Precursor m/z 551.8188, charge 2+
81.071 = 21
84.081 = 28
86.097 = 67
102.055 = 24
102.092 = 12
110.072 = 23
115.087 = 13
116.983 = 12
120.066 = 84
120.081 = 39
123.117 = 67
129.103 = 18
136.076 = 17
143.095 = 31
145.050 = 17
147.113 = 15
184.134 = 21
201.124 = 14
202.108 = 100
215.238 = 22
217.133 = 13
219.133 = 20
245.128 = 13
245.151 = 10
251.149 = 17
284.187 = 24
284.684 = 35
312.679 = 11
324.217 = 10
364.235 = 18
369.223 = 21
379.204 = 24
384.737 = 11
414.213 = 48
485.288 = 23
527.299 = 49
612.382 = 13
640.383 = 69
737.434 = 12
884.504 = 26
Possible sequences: {"YLHLLPFVT": 0.99}
Modified residues: none
Molecular formula: C56H83N11O12
Monoisotopic mass: 1101.6223 Da
Matched intensity: 52%
Cleavages seen: 6 of 8
Protein match: Small ribosomal subunit protein bS18c (rps18, D1J7B6)
Protein positions: 95-103
Peptide ends: one end was not made by the enzyme
Residues whose order the peaks leave open: Y1-H3
Marked peaks: 120.066 = y1, 219.133 = y2, 414.213 = b3, 527.299 = b4, 640.383 = b5, 737.434 = b6, 369.223 = b6 2+, 884.504 = b7, 102.055 = y1-H2O, 201.124 = y2-H2O, 217.133 = int(PF-CO), 245.128 = int(PF), 251.149 = int(LH), 364.235 = int(LHL), 86.097 = L/I immonium, 110.072 = H immonium, 120.081 = F immonium, 136.076 = Y immonium

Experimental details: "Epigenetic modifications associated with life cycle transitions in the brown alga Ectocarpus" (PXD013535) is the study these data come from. Taxonomy: Ectocarpus siliculosus. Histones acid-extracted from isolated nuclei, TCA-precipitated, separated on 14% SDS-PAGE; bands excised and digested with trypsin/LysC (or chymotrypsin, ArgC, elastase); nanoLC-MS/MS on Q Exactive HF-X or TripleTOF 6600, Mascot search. The sample: strain: Ec32; material: histones from isolated nuclei; extract: acid-extracted histones, SDS-PAGE gel band, protease digest. The sample was digested using trypsin. The mass spectrometer used was Q Exactive HF-X, with HCD as the fragmentation method.